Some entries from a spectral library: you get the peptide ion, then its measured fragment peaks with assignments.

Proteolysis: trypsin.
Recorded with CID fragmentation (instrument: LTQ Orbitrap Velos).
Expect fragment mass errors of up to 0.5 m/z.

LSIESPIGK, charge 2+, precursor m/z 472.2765
(173.1, 69) = a2
(200.1, 63)
(201.1, 167) = b2
(296.2, 146) = b3-H2O
(356.9, 58)
(372.3, 392) = y7(2+)
(413.5, 158)
(414.4, 101) = y4
(415.5, 65)
(443.3, 122) = b4
(453.5, 69)
(454.4, 151)
(455.4, 85)
(460.0, 224)
(460.7, 170)
(463.3, 617) = p-H2O(2+)
(465.7, 79)
(501.4, 282) = y5
(536.5, 60)
(542.5, 83)
(584.5, 59)
(588.4, 68)
(598.6, 85)
(600.6, 117)
(601.5, 140)
(607.1, 999)
(608.0, 247)
(612.5, 52) = y6-H2O
(623.1, 79)
(630.4, 561) = y6
(631.5, 102) = y6+i
(650.9, 50)
(658.2, 55)
(662.7, 192)
(663.5, 59)
(671.2, 64)
(740.5, 58) = b7
(743.5, 824) = y7
(744.5, 69) = y7+i
(830.6, 219) = y8
Match confidence: 0.99